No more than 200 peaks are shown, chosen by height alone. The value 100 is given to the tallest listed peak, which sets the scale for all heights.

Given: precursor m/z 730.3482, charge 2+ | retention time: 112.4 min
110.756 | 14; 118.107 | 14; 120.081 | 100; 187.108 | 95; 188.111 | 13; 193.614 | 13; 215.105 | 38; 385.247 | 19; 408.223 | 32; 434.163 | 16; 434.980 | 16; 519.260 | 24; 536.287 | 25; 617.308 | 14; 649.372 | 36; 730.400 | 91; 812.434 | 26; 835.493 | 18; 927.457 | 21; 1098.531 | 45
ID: DVFGNDYIQNFK
Conf.: 99%
Mods: none; Theoretical neutral mass: 1458.6779 Da; Precursor mass error: +2.7 ppm; Matched intensity: 68%; Cleavages seen: 7 of 11; Protein: Ribokinase (rbks, Q6IQD5); Position in protein: 67-78; Stretches of unproven order: D1-V2, G4-N5, N10-K12
Marked peaks: [(408.223, "y3"), (536.287, "y4"), (649.372, "y5"), (812.434, "y6"), (927.457, "y7"), (1098.531, "y9"), (215.105, "b2"), (519.260, "y4-NH3"), (187.108, "a2"), (120.081, "imm(F)"), (188.111, "a2 isotope")]

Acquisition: Source organism: Danio rerio. Sample details: material: gut; genotype: wild type. The proteins underwent trypsin digestion. Data were collected with HCD fragmentation on Orbitrap Exploris 480.